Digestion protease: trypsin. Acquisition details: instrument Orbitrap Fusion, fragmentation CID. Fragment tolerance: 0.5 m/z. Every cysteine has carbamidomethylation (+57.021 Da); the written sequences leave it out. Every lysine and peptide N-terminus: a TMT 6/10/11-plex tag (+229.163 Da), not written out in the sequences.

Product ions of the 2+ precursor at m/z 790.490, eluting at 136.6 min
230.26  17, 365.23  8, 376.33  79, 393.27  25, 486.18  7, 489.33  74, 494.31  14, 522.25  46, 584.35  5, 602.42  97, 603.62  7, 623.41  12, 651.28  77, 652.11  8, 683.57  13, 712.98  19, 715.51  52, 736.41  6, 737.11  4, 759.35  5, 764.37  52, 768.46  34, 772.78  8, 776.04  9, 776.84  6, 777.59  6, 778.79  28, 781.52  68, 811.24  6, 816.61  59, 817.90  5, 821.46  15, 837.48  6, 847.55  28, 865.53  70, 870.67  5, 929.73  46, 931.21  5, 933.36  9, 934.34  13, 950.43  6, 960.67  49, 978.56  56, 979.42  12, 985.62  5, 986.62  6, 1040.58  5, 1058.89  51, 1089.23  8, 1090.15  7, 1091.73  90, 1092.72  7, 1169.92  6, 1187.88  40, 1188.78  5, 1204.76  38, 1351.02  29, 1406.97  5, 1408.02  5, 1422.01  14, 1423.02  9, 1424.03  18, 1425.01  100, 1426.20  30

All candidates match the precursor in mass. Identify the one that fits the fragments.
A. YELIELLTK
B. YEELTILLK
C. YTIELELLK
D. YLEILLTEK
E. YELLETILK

B, namely YEELTILLK.

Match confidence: very strong
Marked peaks: {"y3+": 602.42, "b7+": 1091.73, "y1+": 376.33, "b3+": 651.28, "y2+": 489.33, "b5+": 865.53, "p-H2O++": 781.52, "y5+": 816.61, "b6+": 978.56, "b4+": 764.37, "y4+": 715.51, "y7+": 1058.89, "b2+": 522.25, "y6+": 929.73, "y8+": 1187.88, "b8+": 1204.76, "b5-H2O+": 847.55, "b1+": 393.27, "a2+": 494.31, "a3+": 623.41, "b6+ 13C": 979.42, "b3+ 13C": 652.11, "a1+": 365.23, "b7+ 13C": 1092.72, "y8-H2O+": 1169.92, "a4+": 736.41, "a5+": 837.48, "y7-H2O+": 1040.58, "y3-H2O+": 584.35, "y8+ 13C": 1188.78}